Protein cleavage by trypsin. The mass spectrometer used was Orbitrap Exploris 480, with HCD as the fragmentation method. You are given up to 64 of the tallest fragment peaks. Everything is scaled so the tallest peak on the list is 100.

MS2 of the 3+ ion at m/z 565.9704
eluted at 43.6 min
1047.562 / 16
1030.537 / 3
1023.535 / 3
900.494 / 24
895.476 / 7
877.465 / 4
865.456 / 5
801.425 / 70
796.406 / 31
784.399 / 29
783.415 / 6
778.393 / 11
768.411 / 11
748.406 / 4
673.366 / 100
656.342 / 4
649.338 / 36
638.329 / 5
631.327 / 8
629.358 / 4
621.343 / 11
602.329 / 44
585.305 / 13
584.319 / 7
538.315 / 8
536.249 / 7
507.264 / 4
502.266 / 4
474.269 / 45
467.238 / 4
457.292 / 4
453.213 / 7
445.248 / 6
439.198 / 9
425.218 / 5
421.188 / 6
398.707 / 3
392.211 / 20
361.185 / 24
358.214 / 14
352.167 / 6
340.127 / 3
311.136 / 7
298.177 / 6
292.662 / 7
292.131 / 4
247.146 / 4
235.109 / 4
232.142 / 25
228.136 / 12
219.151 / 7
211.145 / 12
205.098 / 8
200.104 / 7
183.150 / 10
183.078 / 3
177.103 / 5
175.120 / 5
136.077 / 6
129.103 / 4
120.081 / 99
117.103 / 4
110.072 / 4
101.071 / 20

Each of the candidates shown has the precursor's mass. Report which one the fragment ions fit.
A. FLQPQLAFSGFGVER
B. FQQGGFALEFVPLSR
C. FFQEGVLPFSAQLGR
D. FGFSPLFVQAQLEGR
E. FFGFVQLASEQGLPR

Answer: D

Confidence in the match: 0.99
Ions assigned:
mz,ion
101.071,Imm-Q
120.081,Imm-F
175.120,y1
177.103,a2
183.150,int(PL-CO)
200.104,int(QA)
205.098,b2
211.145,int(PL)
219.151,int(FV-CO)
228.136,int(VQ)
232.142,y2
235.109,int(FS)
247.146,int(FV)
292.131,int(GFS)
292.662,y5-H2O++
298.177,int(SPL)
352.167,b3
358.214,int(PLF)
361.185,y3
392.211,y7-H2O++
421.188,b4-H2O
439.198,b4
445.248,int(FSPL)
474.269,y4
536.249,b5
584.319,y5-H2O
585.305,y5-NH3
602.329,y5
621.343,a6
629.358,y11++
631.327,b6-H2O
649.338,b6
656.342,y6-NH3
673.366,y6
768.411,a7
778.393,b7-H2O
783.415,y7-H2O
784.399,y7-NH3
796.406,b7
801.425,y7
877.465,b8-H2O
895.476,b8
900.494,y8
1023.535,b9
1030.537,y9-NH3
1047.562,y9